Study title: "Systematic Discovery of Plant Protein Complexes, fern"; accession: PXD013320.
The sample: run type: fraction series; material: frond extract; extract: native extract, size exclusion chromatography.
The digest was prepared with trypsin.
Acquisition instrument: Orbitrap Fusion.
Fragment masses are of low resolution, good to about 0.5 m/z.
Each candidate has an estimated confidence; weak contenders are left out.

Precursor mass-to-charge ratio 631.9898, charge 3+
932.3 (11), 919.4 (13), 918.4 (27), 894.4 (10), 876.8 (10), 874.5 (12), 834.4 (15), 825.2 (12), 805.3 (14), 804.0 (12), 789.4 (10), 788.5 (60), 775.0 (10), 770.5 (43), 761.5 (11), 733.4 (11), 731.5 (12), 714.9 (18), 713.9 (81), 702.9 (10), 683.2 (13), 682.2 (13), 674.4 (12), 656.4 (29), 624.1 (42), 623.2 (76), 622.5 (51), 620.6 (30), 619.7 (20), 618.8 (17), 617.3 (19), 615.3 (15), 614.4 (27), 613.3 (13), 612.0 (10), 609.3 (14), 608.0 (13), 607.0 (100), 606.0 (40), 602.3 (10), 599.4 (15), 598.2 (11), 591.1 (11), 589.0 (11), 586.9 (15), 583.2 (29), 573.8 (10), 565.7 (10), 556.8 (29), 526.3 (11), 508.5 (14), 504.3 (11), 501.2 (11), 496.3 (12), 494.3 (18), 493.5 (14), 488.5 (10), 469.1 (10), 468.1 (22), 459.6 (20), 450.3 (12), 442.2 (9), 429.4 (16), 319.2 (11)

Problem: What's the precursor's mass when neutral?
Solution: 1892.948 Da, calculated as (m/z − 1.00728) × 3.

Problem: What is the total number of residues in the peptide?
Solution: Length: 17 residues.

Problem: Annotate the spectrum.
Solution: {"319.2": "y3 +ATK", "429.4": "y8(2+)", "607.0": "y11(2+) +PEE", "656.4": "y12(2+) +V", "713.9": "y13(2+) +D", "770.5": "y14(2+) +I", "834.4": "y15(2+) +K", "583.2": "b5", "788.5": "b14(2+)", "874.5": "b16(2+) +AT", "450.3": "b4-18", "682.2": "b6 or b12(2+)"}

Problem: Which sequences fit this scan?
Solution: [Gln->pyro-Glu]-QDKIDVPEEGRLPDATK
Assignment confidence: very high, 99%

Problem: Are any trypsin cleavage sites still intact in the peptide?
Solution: 2; cleavage was missed after K3 and R11.

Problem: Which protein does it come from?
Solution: L-ascorbate peroxidase (KP509_19G017000, A0A8T2SJ31), residues 120 to 136.

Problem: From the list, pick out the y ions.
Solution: y3, y8, y11, y12, y13, y14 and y15.

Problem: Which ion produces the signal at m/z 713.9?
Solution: The peak at m/z 713.9 is the ion y13(2+), which here means the last 13 residues (DVPEEGRLPDATK), charge 2+.